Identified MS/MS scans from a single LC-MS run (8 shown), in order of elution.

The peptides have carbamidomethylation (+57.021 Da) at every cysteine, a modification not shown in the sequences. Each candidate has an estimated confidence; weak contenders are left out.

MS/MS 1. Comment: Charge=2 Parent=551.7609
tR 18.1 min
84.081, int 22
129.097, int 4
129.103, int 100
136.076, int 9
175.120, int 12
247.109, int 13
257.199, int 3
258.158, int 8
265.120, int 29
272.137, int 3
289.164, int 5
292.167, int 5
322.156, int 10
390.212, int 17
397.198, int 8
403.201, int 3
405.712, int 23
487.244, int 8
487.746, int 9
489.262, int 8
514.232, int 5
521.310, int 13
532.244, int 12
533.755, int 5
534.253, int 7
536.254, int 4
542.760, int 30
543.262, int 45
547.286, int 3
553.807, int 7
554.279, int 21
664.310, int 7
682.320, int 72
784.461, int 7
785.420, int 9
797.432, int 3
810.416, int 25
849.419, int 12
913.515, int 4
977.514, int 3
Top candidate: EYKEYTNR (almost certain)
Calculated mass: 1101.5091 Da
Cleavages seen: 6 of 7
Residues whose order the peaks leave open: E4-Y5
Fragment annotation:
84.081 imm(K-NH3)
136.076 imm(Y)
175.120 y_1
265.120 a_2
272.137 y_2-NH3
289.164 y_2
292.167 internal YK
390.212 y_3
397.198 y_6-NH3^2+
403.201 b_3-H2O
405.712 y_6^2+
487.244 y_7^2+
487.746 y_7^2+ iso1
532.244 b_4-H2O
536.254 y_4-NH3
542.760 p-H2O^2+
664.310 y_5-H2O
682.320 y_5
810.416 y_6

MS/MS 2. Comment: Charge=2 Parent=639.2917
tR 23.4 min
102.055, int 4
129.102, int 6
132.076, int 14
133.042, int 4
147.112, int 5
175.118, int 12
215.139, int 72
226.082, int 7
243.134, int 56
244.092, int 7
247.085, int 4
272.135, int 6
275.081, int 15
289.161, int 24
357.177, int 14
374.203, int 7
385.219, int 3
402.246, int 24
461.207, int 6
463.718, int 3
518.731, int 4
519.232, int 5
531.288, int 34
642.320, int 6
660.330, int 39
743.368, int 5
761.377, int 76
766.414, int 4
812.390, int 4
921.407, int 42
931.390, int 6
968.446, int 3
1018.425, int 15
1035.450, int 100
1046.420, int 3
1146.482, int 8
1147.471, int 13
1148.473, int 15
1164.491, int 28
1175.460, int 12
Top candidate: IENCTEEINR (almost certain)
Calculated mass: 1276.5718 Da
Cleavages seen: 9 of 9
Residues whose order the peaks leave open: none
Fragment annotation:
102.055 imm(E)
133.042 imm(C(cam))
175.118 y_1
215.139 a_2
226.082 internal EN-H2O
243.134 b_2
244.092 internal EN
247.085 internal NC-CO
272.135 y_2-NH3
275.081 internal NC
289.161 y_2
357.177 b_3
385.219 y_3-NH3
402.246 y_3
461.207 y_7^2+
531.288 y_4
642.320 y_5-H2O
660.330 y_5
743.368 y_6-H2O
761.377 y_6
921.407 y_7
1018.425 y_8-NH3
1035.450 y_8
1146.482 y_9-H2O
1147.471 y_9-NH3
1148.473 y_9-NH3 iso1
1164.491 y_9

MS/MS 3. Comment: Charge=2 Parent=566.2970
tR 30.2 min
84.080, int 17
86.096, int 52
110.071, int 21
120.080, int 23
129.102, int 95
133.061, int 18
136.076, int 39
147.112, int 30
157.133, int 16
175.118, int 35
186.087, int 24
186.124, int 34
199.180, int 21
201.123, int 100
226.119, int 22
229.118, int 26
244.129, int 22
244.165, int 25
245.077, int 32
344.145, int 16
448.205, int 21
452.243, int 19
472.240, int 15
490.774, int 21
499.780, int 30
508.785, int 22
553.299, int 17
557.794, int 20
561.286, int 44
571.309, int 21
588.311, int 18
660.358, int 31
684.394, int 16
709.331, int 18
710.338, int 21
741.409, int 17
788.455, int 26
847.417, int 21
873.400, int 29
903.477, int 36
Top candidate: DLDKVLGKED (almost certain)
Calculated mass: 1130.5819 Da
Cleavages seen: 8 of 9
Protein's organism: Prevotella intermedia
Residues whose order the peaks leave open: K8-E9
Fragment annotation:
84.080 imm(K-NH3)
86.096 imm(L/I)
186.124 internal GK
201.123 a_2
229.118 b_2
244.129 internal DK
245.077 y_2-H2O
344.145 b_3
448.205 y_4
452.243 y_8^2+
472.240 b_4
490.774 b_9-H2O^2+
499.780 b_9^2+
508.785 y_9^2+
553.299 b_5-H2O
561.286 y_5
571.309 b_5
660.358 y_6
684.394 b_6
741.409 b_7
788.455 y_7
903.477 y_8

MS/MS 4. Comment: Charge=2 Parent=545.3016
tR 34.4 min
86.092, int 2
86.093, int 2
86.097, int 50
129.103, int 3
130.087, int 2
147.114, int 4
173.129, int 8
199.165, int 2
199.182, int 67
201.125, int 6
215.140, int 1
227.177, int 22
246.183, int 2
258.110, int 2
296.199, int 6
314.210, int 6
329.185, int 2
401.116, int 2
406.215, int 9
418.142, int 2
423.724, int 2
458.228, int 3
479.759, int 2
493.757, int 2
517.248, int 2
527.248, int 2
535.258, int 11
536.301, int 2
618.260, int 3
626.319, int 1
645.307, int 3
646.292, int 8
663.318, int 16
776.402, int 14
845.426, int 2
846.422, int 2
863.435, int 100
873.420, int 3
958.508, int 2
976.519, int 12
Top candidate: LLSLQECVK (almost certain)
Calculated mass: 1088.5900 Da
Cleavages seen: 8 of 8
Residues whose order the peaks leave open: none
Fragment annotation:
86.097 imm(L/I)
129.103 y_1-H2O
130.087 y_1-NH3
147.114 y_1
173.129 internal LS-CO
199.182 a_2
201.125 internal LS
227.177 b_2
246.183 y_2
258.110 internal QE
296.199 b_3-H2O
314.210 b_3
329.185 internal SLQ
406.215 y_3
418.142 internal QEC
458.228 internal SLQE
479.759 y_8-H2O^2+
517.248 y_4-H2O
535.258 y_4
536.301 p-H2O^2+
645.307 y_5-H2O
646.292 y_5-NH3
663.318 y_5
776.402 y_6
845.426 y_7-H2O
863.435 y_7
958.508 y_8-H2O
976.519 y_8

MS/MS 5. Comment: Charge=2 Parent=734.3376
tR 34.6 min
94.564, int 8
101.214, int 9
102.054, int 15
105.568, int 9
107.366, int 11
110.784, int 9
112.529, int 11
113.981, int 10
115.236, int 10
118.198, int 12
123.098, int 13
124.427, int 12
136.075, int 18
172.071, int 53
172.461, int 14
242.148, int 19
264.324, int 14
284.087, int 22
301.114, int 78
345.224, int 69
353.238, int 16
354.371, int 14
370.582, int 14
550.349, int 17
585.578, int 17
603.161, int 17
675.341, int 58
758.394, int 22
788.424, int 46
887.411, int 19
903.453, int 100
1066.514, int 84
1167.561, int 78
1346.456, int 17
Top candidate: NGETYDINTDGLR (almost certain)
Calculated mass: 1466.6638 Da
Cleavages seen: 7 of 12
Residues whose order the peaks leave open: N1-G2, N8-D10, G11-R13
Fragment annotation:
102.054 imm(E)
136.075 imm(Y)
172.071 b_2
284.087 b_3-NH3
301.114 b_3
345.224 y_3
675.341 y_6
788.424 y_7
903.453 y_8
1066.514 y_9
1167.561 y_10

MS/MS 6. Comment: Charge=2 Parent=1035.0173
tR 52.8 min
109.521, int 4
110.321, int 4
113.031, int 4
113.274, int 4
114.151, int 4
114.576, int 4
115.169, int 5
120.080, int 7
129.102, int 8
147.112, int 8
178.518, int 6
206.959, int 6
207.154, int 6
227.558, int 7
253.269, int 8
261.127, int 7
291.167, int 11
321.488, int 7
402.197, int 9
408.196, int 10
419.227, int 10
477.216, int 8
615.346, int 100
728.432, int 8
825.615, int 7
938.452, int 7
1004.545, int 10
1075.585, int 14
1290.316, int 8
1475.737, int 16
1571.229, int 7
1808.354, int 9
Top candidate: FLM[Oxidation]SVDADVAEFIPVQGSK (almost certain)
Calculated mass: 2068.0187 Da
Cleavages seen: 9 of 18
Residues whose order the peaks leave open: F1-M3, S4-V5, D6-V9, E11-F12, P14-V15, G17-S18
Fragment annotation:
120.080 imm(F)
129.102 y_1-H2O
147.112 y_1
261.127 internal LM[Oxidation]
291.167 y_3
402.197 y_4-NH3
408.196 b_3
419.227 y_4
477.216 b_4-H2O
615.346 y_6
728.432 y_7
1004.545 y_9
1075.585 y_10
1475.737 y_14

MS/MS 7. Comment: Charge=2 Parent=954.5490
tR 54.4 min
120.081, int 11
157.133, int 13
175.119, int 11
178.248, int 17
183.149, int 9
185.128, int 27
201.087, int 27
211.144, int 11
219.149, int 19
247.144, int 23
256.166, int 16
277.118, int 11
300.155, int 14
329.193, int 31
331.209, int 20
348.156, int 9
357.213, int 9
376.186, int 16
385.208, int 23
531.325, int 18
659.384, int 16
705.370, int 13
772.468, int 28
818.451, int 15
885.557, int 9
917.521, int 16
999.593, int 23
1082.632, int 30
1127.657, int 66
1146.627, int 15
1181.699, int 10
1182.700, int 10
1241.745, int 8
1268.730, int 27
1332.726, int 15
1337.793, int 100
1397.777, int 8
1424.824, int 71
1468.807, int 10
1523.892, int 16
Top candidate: AIAEVSPLPIVLYNVPGR (almost certain)
Calculated mass: 1907.0880 Da
Cleavages seen: 11 of 17
Protein's organism: Prevotella intermedia
Residues whose order the peaks leave open: A1-I2, P7-L8, P9-I10, Y13-V15, P16-G17
Fragment annotation:
157.133 a_2
175.119 y_1
183.149 internal PL-CO
185.128 b_2
201.087 internal AE
211.144 internal PL
256.166 b_3
300.155 internal AEV
329.193 y_3
357.213 a_4
385.208 b_4
705.370 y_6
818.451 y_7
917.521 y_8
1127.657 y_10
1337.793 y_12
1424.824 y_13
1523.892 y_14
Probable co-eluting peptide: VFEAESVM[Oxidation]NIIQSIGVR (2+, m/z 954.50): b_2 247.144, y_3 331.209, b_3 376.186, y_5 531.325, y_6 659.384, y_7 772.468, y_8 885.557, y_9 999.593, y_10 1146.627, y_12 1332.726

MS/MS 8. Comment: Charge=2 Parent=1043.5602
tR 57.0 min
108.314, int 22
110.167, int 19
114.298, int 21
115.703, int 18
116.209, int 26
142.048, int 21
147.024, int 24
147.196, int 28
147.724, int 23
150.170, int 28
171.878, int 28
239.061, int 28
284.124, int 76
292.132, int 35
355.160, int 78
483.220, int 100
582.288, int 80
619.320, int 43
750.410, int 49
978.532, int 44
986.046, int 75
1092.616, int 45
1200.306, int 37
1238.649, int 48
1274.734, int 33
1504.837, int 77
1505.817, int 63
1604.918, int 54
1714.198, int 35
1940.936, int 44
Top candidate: DPAAQVGKDLLEVYQQIAK (highly likely)
Calculated mass: 2085.1106 Da
Cleavages seen: 8 of 18
Residues whose order the peaks leave open: P2-A3, G7-L11, Y14-K19
Fragment annotation:
284.124 b_3
292.132 internal YQ
355.160 b_4
483.220 b_5
582.288 b_6
619.320 b_12^2+
750.410 y_6
978.532 y_8
986.046 y_18^2+
1504.837 y_13

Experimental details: The sample analysed here came from Prevotella intermedia ATCC 25611 = DSM 20706. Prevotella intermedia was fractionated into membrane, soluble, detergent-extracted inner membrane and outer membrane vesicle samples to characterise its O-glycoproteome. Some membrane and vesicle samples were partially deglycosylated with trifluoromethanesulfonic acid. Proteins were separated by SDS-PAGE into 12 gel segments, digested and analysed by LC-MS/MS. Sample conditions: strain: ATCC 25611. The proteins underwent trypsin digestion. Instrument | Orbitrap Fusion Lumos.